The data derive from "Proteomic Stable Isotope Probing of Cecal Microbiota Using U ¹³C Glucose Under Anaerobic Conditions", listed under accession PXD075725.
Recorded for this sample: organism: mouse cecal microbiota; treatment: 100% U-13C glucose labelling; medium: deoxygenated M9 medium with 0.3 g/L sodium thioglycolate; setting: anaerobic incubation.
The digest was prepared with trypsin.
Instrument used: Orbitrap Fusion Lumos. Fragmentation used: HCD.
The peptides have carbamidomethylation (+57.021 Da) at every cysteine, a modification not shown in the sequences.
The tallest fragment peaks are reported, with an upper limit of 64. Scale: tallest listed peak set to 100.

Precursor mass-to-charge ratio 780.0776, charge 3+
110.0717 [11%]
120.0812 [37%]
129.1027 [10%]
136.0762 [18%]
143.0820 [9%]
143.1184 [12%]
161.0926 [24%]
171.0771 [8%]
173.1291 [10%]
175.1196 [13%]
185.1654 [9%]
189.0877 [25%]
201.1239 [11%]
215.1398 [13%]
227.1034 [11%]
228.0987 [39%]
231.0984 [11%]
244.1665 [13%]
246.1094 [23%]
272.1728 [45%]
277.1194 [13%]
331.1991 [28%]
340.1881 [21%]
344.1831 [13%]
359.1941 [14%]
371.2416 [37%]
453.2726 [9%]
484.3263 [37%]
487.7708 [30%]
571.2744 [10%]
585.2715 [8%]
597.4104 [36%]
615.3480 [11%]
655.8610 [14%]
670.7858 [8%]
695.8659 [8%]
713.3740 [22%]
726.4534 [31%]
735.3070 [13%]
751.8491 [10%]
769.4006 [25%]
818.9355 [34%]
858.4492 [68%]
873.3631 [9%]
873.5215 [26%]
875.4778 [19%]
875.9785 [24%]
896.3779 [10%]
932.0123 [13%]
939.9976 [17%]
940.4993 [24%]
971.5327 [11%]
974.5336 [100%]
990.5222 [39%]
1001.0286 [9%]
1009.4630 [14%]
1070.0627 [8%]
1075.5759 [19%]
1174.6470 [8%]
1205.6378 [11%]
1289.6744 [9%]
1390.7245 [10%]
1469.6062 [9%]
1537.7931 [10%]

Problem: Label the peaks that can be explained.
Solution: 974.5336 -> y8 | 990.5222 -> y17 2+ | 228.0987 -> b3-H2O | 120.0812 -> F immonium | 818.9355 -> y14 2+ | 487.7708 -> y8 2+ | 331.1991 -> a4 | 189.0877 -> b2 | 769.4006 -> y13 2+ | 161.0926 -> a2 | 940.4993 -> y16 2+ M+1 | 875.9785 -> y15 2+ M+1 | 246.1094 -> b3 | 1075.5759 -> y19 2+ | 875.4778 -> y15 2+ | 136.0762 -> Y immonium | 939.9976 -> y16 2+ | 359.1941 -> b4 | 344.1831 -> int(LTE) | 244.1665 -> y2 | 215.1398 -> int(LT) | 231.0984 -> int(TE) | 201.1239 -> int(SI) | 615.3480 -> y5 | 173.1291 -> int(SI-CO) | 571.2744 -> b6-H2O | 1390.7245 -> y12 | 1537.7931 -> y13 | 129.1027 -> y1-H2O | 1289.6744 -> y11 | 1174.6470 -> y10 | 171.0771 -> b2-H2O | 695.8659 -> y12 2+

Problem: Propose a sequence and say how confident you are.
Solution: TSGLTEIVFTDSIPYVKENPK
Confidence: high, 99%

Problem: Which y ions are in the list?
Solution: y2, y5, y8, y10, y11, y12, y13, y14, y15, y16, y17 and y19.

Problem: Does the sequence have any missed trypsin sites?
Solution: The chain stayed uncut after K17, which makes 1.

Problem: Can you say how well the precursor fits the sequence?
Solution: That is an error of +0.2 ppm, since the calculated m/z is 780.0774.

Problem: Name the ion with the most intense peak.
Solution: Ion y8 is the peak at m/z 974.5336: the last 8 residues (PYVKENPK), charge 1+.